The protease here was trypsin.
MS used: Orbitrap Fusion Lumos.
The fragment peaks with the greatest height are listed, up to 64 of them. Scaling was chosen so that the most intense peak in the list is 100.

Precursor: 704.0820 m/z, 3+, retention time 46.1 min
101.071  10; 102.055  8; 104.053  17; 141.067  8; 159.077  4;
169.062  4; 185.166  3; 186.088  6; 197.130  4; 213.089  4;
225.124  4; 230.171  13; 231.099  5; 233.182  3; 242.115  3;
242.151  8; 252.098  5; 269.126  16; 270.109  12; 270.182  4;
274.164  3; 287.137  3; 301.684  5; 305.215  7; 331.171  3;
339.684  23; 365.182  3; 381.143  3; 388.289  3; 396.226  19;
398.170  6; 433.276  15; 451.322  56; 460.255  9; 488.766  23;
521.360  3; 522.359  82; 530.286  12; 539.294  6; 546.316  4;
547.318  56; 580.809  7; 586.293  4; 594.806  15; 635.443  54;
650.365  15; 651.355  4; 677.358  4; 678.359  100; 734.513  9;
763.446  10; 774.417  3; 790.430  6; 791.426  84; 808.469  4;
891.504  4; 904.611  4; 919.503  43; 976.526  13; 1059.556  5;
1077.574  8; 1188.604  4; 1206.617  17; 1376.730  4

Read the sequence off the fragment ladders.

In neutral form, the 3+ precursor at m/z 704.0820 has a mass of 2109.224 Da.

The y ladder begins at 19.018 (water plus a proton) and is read from the C-terminus:
y1 451.322: +432.304 = K(+304.21)
y2 522.359: +71.037 = A
y3 635.443: +113.084 = L/I
y4 734.513: +99.070 = V
y6 904.611: +170.098 = a gap (could be A + V, or G + L/I, in either order)
Going from the last y ion to the whole peptide (MH+): 1205.62 = a gap, left open

b ladder (N-terminus first), start = proton (1.007):
b1 433.276: +432.269 = Q with the terminal +304.21
b2 547.318: +114.042 = N
b3 678.359: +131.041 = M
b5 919.503: +241.144 = a gap (could be L/I + Q, in either order)
b6 976.526: +57.023 = G
b7 1077.574: +101.048 = T
b8 1206.617: +129.043 = E
b10 1376.730: +170.113 = a gap (could be A + V, or G + L/I, in either order)

Result: (+304.21)-QNM{241.144}GTE{170.113}VLAK(+304.21), incomplete where a mass is shown. Each L may be isoleucine.

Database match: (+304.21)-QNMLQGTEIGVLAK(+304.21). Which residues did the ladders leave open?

241.144 = LQ (calculated 241.143)
170.113 = IG (calculated 170.106)
Whole peptide: calculated 2109.211 Da, measured 2109.224.

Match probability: 99%
Fragment assignments:
Imm-Q 101.071
Imm-E 102.055
Imm-M 104.053
internal GT-H2O 141.067
internal GT 159.077
internal QG 186.088
internal TE-H2O 213.089
internal TE 231.099
internal LQ 242.151
internal QGT-H2O 269.126
internal IGV 270.182
internal QGT 287.137
cleaved tag 305.215
b1+ 433.276
y1+ 451.322
y2+ 522.359
b2+ 547.318
y3+ 635.443
a3+ 650.365
b3+ 678.359
y4+ 734.513
b4-NH3+ 774.417
a5+ 891.504
y6+ 904.611
b5+ 919.503
b6+ 976.526
b7-H2O+ 1059.556
b7+ 1077.574
b8-H2O+ 1188.604
b8+ 1206.617
b10+ 1376.730